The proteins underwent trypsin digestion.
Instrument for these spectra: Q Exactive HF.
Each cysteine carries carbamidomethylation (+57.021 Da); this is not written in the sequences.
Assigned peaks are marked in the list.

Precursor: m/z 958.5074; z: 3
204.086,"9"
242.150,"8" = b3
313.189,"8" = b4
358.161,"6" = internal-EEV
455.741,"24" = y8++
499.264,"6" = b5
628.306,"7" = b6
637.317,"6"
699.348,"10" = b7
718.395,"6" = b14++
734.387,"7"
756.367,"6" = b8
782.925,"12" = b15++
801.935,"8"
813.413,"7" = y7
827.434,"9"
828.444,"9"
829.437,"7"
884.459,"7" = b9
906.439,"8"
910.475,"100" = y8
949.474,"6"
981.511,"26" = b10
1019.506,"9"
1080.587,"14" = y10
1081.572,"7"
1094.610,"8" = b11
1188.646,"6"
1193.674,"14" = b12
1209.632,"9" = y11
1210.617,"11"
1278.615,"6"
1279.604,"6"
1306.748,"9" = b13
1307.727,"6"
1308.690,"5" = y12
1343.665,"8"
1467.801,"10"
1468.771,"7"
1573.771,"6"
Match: AAVAWEAGKPLVIEEVEVAPPQANEVR picked at isotope +1
Reliability: good, 90%
PTMs: none
Molecular formula: C129H206N34O40
Calculated mass: 2871.5131 Da
Bonds covered: 17 of 26
Observed mass: 2872.500 Da (M+1 peak)